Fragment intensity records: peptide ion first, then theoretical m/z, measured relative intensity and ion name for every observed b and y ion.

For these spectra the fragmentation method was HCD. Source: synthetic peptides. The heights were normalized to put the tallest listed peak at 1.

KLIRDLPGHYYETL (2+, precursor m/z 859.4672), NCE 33
132.102	0.085 y1
233.150	0.138 y2
242.186	0.015 b2
355.270	0.028 b3
418.771	0.033 b7^2
447.282	0.023 b8^2
511.371	0.069 b4
515.811	1.000 b9^2
597.343	0.361 b10^2
626.398	0.321 b5
678.875	0.084 b11^2
739.482	0.197 b6
743.396	0.056 b12^2
836.535	0.036 b7

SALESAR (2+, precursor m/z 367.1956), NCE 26
159.076	0.370 b2
175.119	0.128 y1
246.156	0.016 y2
272.160	0.059 b3
288.161	0.216 y5^2
323.680	0.019 y6^2
333.188	0.466 y3
462.231	0.808 y4
575.315	1.000 y5
646.352	0.076 y6

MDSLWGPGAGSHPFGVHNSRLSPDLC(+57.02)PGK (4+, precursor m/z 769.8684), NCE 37
147.113	0.178 y1
204.134	0.281 y2
247.075	0.460 b2
301.187	1.000 y3
334.107	0.431 b3
447.191	0.029 b4
461.218	0.133 y4
574.302	0.093 y5
627.653	0.018 y17^3
633.270	0.030 b5
673.339	0.019 y18^3
690.292	0.034 b6
721.357	0.013 y20^3
740.870	0.030 y13^2
745.036	0.016 y21^3
764.043	0.012 y22^3
764.364	0.030 b22^3
786.381	0.086 y7
796.394	0.060 y23^3
815.401	0.071 y24^3
818.915	0.044 y15^2
873.413	0.031 y8
877.428	0.029 y25^3
892.449	0.048 y16^2
940.975	0.208 y17^2
1009.505	0.038 y18^2
1081.532	0.028 y20^2
1117.050	0.016 y21^2
1145.561	0.031 y22^2
1146.042	0.012 b22^2
1194.569	0.031 b23^2
1222.598	0.024 y24^2
1229.631	0.024 y11
1308.624	0.119 b25^2
1343.674	0.039 y12
1480.733	0.045 y13
1636.822	0.018 y15
1733.785	0.012 b17
1880.944	0.028 y17

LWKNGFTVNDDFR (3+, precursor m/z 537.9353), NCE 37
175.119	0.117 y1
219.111	0.004 y3^2
300.169	0.080 b5^2
300.171	0.080 b2
322.187	1.000 y2
428.266	0.006 b3
437.214	0.212 y3
552.241	0.126 y4
588.296	0.014 b10^2
599.330	0.011 b5
656.818	0.032 y11^2
666.284	0.563 y5
746.398	0.035 b6
749.857	0.005 y12^2
765.353	0.183 y6
847.446	0.037 b7
866.400	0.111 y7
1013.469	0.016 y8
1070.490	0.051 y9
1184.533	0.083 y10

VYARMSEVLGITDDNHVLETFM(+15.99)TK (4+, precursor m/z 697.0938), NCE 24
147.113	0.050 y1
419.200	0.103 b7^2
468.734	0.099 b8^2
525.276	0.038 b9^2
553.787	0.086 b10^2
560.603	0.028 y14^3
561.287	0.019 y9^2
610.329	0.021 b11^2
617.305	0.053 y16^3
618.308	0.028 y10^2
621.318	0.023 b5
643.312	0.042 y5
660.853	0.029 b12^2
675.822	0.024 y11^2
693.342	0.195 y18^3
733.335	0.139 y12^2
772.355	0.019 y6
783.859	0.494 y13^2
837.392	0.238 b7
840.401	0.218 y14^2
841.745	0.101 y22^3
868.912	1.000 y15^2
880.421	0.021 b23^3
885.439	0.067 y7
896.100	0.039 y23^3
925.454	0.204 y16^2
936.461	0.400 b8
1007.507	0.021 b18^2
1049.545	0.060 b9
1106.566	0.114 b10